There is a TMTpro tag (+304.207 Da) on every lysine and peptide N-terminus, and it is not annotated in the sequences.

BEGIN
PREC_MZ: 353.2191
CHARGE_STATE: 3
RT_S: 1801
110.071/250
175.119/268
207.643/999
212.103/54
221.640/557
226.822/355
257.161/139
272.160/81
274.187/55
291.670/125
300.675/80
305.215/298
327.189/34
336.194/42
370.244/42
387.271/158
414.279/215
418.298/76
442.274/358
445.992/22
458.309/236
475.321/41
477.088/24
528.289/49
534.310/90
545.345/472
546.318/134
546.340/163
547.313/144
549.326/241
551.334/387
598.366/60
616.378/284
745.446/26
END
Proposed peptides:
  HASALVR (confidence 99%)
Error: -0.9 ppm
Intensity explained: 57%
Bond coverage: 6 of 6
Source protein: beta-N-acetylhexosaminidase (bglX2, Q6MRE1)
Position in protein: 155-161
Protein's organism: Bdellovibrio bacteriovorus
Precursor neutral mass: 1056.635 Da
Peak assignments: y1 (175.12), y2 (274.19), y3 (387.27), y4 (458.31), y5 (545.35), y6 (616.38), b1 (442.27), b1++ (221.64), b2++ (257.16), b3++ (300.68), b4++ (336.19), y3-NH3 (370.24), y6-H2O (598.37), b3-H2O++ (291.67), b4-H2O++ (327.19), a1 (414.28), int(SAL) (272.16), immonium H (110.07), tag ion (305.22)

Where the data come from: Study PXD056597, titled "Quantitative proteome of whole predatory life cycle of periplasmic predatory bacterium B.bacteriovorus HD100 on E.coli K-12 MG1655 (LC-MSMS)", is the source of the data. This one is from Bdellovibrio bacteriovorus HD100. The sample: strain: HD100 and K-12 MG1655; material: cell pellet; genotype: wild type; medium: Ca/HEPES buffer. For digestion, trypsin was used. Spectra were acquired on Orbitrap Fusion Lumos.